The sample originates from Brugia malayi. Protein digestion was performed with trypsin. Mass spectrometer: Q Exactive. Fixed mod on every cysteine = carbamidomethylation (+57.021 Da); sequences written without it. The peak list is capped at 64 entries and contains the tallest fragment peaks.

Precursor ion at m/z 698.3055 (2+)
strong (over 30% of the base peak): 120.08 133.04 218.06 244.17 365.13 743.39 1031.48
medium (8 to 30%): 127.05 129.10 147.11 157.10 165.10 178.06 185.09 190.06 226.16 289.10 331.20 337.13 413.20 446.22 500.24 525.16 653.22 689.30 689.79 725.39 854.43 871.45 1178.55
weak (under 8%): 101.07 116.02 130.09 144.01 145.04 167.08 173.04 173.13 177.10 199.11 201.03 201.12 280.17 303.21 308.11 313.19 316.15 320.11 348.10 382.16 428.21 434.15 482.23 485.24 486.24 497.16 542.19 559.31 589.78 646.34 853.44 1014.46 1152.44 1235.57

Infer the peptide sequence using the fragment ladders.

The neutral mass calculated from the precursor m/z 698.3055 and charge 2+ is 1394.596 Da.

From the C-terminus, the y series, with water plus one proton (19.018) as its origin:
y1 147.11: +128.09 = K
y2 244.17: +97.06 = P
y3 331.20: +87.03 = S
y4 446.22: +115.02 = D
y5 559.31: +113.09 = L/I
y6 646.34: +87.03 = S
y7 743.39: +97.05 = P
y8 871.45: +128.06 = Q
y9 1031.48: +160.03 = C(+57.02)
y10 1178.55: +147.07 = F
y11 1235.57: +57.02 = G
The whole peptide (MH+) lies 160.03 above the last y ion, matching C(+57.02)

The b-ion series, read from the N-terminus, with a start of 1.007 (one proton):
b2 218.06: +217.05 = a gap that fits C(+57.02) + G (order open)
b3 365.13: +147.07 = F
b4 525.16: +160.03 = C(+57.02)
b5 653.22: +128.06 = Q

The matching peptide is CGFCQPSLDSPK; 1394.596 Da is its calculated mass. Telling L from I takes more than these masses.

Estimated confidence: very strong
Peak labels:
  147.11 y1
  244.17 y2
  331.20 y3
  446.22 y4
  559.31 y5
  646.34 y6
  743.39 y7
  871.45 y8
  1031.48 y9
  1178.55 y10
  589.78 y10²⁺
  1235.57 y11
  218.06 b2
  365.13 b3
  525.16 b4
  653.22 b5
  129.10 y1-H2O
  130.09 y1-NH3
  226.16 y2-H2O
  313.19 y3-H2O
  428.21 y4-H2O
  725.39 y7-H2O
  853.44 y8-H2O
  854.43 y8-NH3
  1014.46 y9-NH3
  133.04 a1
  190.06 a2
  337.13 a3
  497.16 a4
  689.30 precursor-H2O²⁺
  689.79 precursor-NH3²⁺
  157.10 PS-CO internal
  167.08 PS-H2O internal
  173.13 SL-CO internal
  185.09 PS internal
  201.12 SL internal
  289.10 CQ internal
  308.11 FC internal
  316.15 SLD internal
  413.20 PSLD internal
  500.24 PSLDS internal
  101.07 imm(Q)
  120.08 imm(F)